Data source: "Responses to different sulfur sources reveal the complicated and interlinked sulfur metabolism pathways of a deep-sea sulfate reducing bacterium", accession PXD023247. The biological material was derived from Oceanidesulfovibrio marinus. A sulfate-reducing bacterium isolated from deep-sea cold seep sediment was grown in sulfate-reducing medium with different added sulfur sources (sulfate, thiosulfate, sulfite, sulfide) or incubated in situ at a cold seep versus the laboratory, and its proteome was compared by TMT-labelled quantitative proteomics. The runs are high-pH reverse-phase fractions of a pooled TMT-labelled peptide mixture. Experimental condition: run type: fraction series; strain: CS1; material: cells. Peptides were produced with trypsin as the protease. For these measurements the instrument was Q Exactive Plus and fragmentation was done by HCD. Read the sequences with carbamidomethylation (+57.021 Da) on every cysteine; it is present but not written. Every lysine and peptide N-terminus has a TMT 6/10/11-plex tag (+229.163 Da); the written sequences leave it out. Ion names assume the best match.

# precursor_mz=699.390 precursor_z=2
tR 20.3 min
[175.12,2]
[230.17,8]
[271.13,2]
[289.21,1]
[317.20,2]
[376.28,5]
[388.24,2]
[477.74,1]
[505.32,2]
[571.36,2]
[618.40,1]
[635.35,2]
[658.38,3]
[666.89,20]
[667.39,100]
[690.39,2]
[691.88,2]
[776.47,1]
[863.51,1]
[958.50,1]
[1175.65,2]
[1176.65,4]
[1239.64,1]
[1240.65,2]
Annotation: 230.17: intact tag; 289.21: a1; 317.20: b1; 376.28: y1; 388.24: b2; 505.32: y2; 618.40: y3; 667.39: parent-64^2; 690.39: parent-18^2; 776.47: y5; 863.51: y6; 958.50: b8-64
Leading candidate: SAM(+15.99)SSAIEK
Posterior probability: 90%
Modifications: oxidation on M3 | Chemical formula: C53[13C]8H106N12[15N]2O20S | Theoretical neutral mass: 1396.7638 Da | Intensity explained: 75% | Cleavages seen: 7 of 8 | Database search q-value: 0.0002 | From protein: OmpA-like domain-containing protein (DQK91_12675, A0A6P1ZG84) | Protein's organism: Oceanidesulfovibrio marinus | Observed mass: 1396.765 Da